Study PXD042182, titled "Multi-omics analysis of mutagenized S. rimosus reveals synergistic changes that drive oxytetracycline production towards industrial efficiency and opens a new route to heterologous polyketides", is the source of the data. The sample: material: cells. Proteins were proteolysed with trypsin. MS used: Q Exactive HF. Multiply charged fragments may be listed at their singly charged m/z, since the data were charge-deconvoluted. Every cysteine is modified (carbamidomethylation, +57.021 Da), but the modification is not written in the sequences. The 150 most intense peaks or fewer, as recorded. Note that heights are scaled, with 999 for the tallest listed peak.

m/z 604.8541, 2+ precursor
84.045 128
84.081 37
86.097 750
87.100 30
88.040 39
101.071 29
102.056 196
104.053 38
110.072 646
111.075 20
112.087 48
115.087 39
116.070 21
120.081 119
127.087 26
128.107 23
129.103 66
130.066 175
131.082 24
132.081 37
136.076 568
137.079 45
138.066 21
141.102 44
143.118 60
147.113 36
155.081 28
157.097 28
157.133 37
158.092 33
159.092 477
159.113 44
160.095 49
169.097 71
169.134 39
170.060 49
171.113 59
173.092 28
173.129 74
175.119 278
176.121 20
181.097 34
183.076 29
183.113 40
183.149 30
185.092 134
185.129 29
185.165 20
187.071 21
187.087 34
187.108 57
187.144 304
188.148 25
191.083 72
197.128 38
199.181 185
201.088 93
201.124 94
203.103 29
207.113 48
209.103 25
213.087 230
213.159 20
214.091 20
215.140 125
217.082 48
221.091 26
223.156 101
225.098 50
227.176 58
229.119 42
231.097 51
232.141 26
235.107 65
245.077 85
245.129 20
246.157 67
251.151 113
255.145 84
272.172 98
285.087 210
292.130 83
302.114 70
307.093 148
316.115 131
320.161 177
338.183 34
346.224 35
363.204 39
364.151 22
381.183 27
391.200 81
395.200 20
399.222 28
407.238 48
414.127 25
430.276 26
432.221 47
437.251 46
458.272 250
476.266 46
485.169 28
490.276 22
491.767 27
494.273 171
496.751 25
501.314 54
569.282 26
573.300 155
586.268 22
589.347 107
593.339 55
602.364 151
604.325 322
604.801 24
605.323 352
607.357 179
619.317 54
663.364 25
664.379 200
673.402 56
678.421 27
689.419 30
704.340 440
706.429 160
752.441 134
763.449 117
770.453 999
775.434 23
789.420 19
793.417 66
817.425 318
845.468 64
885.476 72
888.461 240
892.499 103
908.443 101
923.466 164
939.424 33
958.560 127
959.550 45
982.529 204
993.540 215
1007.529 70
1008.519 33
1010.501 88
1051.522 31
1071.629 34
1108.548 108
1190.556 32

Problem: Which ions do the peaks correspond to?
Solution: 175.119 = y1, 430.276 = y4, 501.314 = y5, 602.364 = y6, 673.402 = y7, 770.453 = y8, 885.476 = y9, 982.529 = y10, 491.767 = y10^2, 227.176 = b2, 158.092 = y1-NH3, 752.441 = y8-H2O, 199.181 = a2, 86.097 = imm L/I, 88.040 = imm D, 112.087 = imm R-NH3, 87.100 = imm L/I+i, 176.121 = y1+i

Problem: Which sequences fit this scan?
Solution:
1) LLPDPATAAALR (0.99)

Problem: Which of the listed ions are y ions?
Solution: y1, y4, y5, y6, y7, y8, y9 and y10.